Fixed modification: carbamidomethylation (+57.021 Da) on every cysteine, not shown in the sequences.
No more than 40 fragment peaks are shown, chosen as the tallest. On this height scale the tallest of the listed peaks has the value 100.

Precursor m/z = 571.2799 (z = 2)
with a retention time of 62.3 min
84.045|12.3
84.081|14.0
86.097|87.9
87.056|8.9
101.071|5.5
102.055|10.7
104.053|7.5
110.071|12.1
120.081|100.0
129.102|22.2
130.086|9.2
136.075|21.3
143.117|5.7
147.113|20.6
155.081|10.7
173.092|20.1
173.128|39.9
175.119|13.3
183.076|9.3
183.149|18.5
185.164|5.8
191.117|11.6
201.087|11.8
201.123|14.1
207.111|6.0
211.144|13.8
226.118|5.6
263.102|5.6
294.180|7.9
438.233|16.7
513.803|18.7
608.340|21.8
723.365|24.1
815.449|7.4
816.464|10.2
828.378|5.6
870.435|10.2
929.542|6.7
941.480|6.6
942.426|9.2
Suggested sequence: EAAFDGIGSFK
Confidence: firm, 99%
Alternatives: none close
Chemical formula: C52H76N12O17; Calculated monoisotopic mass: 1140.5451 Da; Mass error: +0.1 ppm; Intensity explained: 61%; Cleavages seen: 7 of 10; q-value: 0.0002; Stretches of unproven order: E1-A2, G6-I7, G8-S9
Ions assigned: immonium E-H2O (84.045) | immonium K-NH3 (84.081) | immonium L/I (86.097) | a1 (102.055) | immonium F (120.081) | y1-H2O (129.102) | y1-NH3 (130.086) | y1 (147.113) | a2 (173.092) | b2-H2O (183.076) | b2 (201.087) | internal FD (263.102) | y2 (294.180) | y4 (438.233) | y6 (608.340) | y7 (723.365) | y8 (870.435) | y9 (941.480)

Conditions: enzyme=trypsin. The spectra come from Q Exactive HF-X, and fragmentation was by HCD.